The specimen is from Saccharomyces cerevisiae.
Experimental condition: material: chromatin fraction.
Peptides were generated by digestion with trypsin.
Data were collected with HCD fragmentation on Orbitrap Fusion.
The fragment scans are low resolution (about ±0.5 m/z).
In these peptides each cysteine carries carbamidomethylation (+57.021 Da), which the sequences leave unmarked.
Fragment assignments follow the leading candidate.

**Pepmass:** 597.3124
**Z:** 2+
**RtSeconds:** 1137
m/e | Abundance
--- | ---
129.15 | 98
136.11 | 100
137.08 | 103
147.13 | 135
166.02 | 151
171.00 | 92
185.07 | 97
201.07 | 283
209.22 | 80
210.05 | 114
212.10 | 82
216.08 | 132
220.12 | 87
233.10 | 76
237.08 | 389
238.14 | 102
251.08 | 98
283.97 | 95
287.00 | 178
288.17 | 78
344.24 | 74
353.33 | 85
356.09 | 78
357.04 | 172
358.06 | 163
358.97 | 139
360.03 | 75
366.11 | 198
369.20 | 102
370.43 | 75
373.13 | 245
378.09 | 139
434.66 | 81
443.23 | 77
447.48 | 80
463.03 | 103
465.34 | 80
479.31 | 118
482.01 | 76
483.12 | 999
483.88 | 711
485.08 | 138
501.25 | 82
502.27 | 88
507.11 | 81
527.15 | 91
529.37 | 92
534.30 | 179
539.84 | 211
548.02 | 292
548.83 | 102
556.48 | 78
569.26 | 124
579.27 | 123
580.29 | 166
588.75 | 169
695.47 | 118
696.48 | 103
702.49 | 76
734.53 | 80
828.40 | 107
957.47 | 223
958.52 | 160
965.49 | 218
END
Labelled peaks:
- 129.15: y1-H2O+
- 147.13: y1+
- 237.08: b2+
- 366.11: b3+
- 373.13: y3+
- 465.34: b4+
- 479.31: y8++
- 483.12: y4-H2O+
- 501.25: y4+
- 828.40: y7+
- 957.47: y8+
- 958.52: y8+ 13C
Candidate sequences: {"VHEVLDQPEK": "99%"}
Modifications: none
Formula: C52H84N14O18
Monoisotopic mass: 1192.6088 Da
Precursor error: +1.2 ppm
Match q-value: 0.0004
From protein: Sister chromatid cohesion protein 2 (SCC2, Q04002)
Position in protein: 841-850
Neutral mass: 1192.610 Da